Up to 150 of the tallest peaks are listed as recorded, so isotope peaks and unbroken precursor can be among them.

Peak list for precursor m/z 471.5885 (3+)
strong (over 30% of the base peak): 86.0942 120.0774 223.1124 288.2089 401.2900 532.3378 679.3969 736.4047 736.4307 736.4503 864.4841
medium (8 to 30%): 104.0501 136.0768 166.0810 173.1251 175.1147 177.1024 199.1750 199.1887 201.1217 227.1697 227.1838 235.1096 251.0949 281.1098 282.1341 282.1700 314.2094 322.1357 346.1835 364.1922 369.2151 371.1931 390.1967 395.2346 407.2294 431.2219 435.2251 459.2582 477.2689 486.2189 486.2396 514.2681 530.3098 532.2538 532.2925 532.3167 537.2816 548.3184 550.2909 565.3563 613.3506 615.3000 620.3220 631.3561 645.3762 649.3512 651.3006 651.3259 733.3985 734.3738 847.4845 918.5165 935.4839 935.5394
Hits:
  TVYVSVLPTTADF, high, 90%
Mods: none | Precursor error: +14.3 ppm | Organism: Homo sapiens | Measured neutral mass: 1411.744 Da
What each peak is: 86.0942 [L/I immonium]; 136.0768 [Y immonium]; 173.1251 [a2]; 201.1217 [b2]; 281.1098 [y2]; 364.1922 [b3]; 550.2909 [b5]; 631.3561 [b6-H2O]; 649.3512 [b6]; 651.3006 [y6]

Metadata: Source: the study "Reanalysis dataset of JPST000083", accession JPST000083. The sample was prepared from Homo sapiens. Sample details: strain: 414C2 induced pluripotent stem cell line; material: cells. The enzyme used for digestion was trypsin. For these measurements the instrument was TripleTOF 5600.